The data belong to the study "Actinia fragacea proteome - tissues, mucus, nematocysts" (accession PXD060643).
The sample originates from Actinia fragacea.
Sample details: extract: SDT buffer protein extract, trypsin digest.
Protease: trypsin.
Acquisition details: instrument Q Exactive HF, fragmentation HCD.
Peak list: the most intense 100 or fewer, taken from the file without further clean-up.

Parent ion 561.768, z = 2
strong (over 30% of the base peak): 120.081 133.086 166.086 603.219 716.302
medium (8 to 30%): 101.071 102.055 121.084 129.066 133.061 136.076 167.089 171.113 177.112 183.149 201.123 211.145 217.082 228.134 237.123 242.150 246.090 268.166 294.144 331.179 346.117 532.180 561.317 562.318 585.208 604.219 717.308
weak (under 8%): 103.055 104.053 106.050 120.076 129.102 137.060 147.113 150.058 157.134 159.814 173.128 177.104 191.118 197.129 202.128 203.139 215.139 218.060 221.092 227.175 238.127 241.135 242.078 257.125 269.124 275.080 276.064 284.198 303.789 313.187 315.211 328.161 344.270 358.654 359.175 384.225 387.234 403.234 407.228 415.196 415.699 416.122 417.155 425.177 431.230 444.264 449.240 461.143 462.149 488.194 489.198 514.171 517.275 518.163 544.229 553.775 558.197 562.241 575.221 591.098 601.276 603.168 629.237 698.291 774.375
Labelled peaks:
* 101.071 = internal-GA-CO
* 120.081 = imm(F)
* 121.084 = imm(F) 13C
* 129.066 = internal-GA
* 166.086 = y1
* 167.089 = y1 13C
* 171.113 = internal-LG
* 218.060 = internal-C(+57.02)G
* 227.175 = internal-IL
* 237.123 = y2
* 238.127 = y2 13C
* 242.150 = internal-LGA
* 257.125 = internal-GGAA
* 275.080 = internal-C(+57.02)GG
* 276.064 = b2
* 284.198 = internal-ILG
* 294.144 = y3
* 346.117 = internal-C(+57.02)GGA
* 407.228 = y4
* 461.143 = b5
* 462.149 = b5 13C
* 514.171 = b6-H2O
* 532.180 = b6
* 575.221 = a7
* 585.208 = b7-H2O
* 603.219 = b7
* 604.219 = b7 13C
* 698.291 = b8-H2O
* 716.302 = b8
* 717.308 = b8 13C
First choice: DC(+57.02)GGAAAILGAF
Chance of being right: 0.99
Elemental formula: C48H75N13O16S | Calculated monoisotopic mass: 1121.5175 Da | Matched intensity: 55% | Cleavages seen: 8 of 11 | Protein match: Probable aminopeptidase NPEPL1 (LOC116306163, A0A6P8IY42) | Position in protein: 277-288 | Precursor neutral mass: 1121.521 Da | Termini: one end was not made by the enzyme